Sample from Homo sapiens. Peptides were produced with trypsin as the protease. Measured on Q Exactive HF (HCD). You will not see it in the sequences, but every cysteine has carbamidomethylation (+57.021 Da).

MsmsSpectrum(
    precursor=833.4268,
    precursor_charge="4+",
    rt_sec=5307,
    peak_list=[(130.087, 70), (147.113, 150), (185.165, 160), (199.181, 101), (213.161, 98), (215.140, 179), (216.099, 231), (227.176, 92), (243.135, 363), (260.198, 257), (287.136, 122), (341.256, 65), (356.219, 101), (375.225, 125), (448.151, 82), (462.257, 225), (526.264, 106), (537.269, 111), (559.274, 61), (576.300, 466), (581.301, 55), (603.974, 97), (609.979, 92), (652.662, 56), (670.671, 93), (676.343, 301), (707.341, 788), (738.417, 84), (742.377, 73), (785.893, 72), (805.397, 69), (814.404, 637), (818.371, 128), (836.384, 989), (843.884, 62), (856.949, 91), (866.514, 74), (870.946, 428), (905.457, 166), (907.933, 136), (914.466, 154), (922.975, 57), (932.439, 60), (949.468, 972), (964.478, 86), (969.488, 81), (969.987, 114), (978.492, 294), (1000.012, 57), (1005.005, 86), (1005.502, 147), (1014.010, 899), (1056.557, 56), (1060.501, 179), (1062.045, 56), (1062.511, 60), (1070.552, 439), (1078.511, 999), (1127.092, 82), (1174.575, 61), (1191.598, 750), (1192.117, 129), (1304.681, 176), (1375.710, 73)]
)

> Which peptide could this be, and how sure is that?
1) IVKPNGEKPDEFESGISQALLELEMNSDLK	near certain

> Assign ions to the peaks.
[(130.087, "y1-NH3"), (147.113, "y1"), (185.165, "a2"), (199.181, "int LL-CO"), (213.161, "b2"), (215.140, "int LE-CO"), (216.099, "int SQ"), (227.176, "int LL"), (243.135, "int LE"), (260.198, "y2"), (287.136, "int SQA"), (341.256, "b3"), (356.219, "int LLE"), (375.225, "y3"), (448.151, "int MNSD"), (462.257, "y4"), (526.264, "int PNGEK"), (559.274, "y5-NH3"), (576.300, "y5"), (609.979, "b17+++"), (652.662, "b18+++"), (676.343, "b19+++"), (707.341, "y6"), (738.417, "b7"), (742.377, "b13++"), (785.893, "b14++"), (805.397, "b15-H2O++"), (814.404, "b15++"), (818.371, "y7-H2O"), (836.384, "y7"), (866.514, "b8"), (870.946, "b16++"), (905.457, "b17-H2O++"), (914.466, "b17++"), (932.439, "y8-NH3"), (949.468, "y8"), (969.488, "b18-H2O++"), (969.987, "b18-NH3++"), (978.492, "b18++"), (1005.005, "b19-H2O++"), (1005.502, "b19-NH3++"), (1014.010, "b19++"), (1060.501, "y9-H2O"), (1062.045, "b20-NH3++"), (1070.552, "b20++"), (1078.511, "y9"), (1127.092, "b21++"), (1174.575, "y10-NH3"), (1191.598, "y10"), (1304.681, "y11"), (1375.710, "y12")]

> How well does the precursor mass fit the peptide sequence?
Computed m/z 833.4248, giving +2.4 ppm error.

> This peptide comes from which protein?
Small ribosomal subunit protein eS7 (RPS7, P62081), residues 8 to 37.

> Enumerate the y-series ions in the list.
y1, y2, y3, y4, y5, y6, y7, y8, y9, y10, y11 and y12.

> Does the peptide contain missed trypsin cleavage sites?
Zero.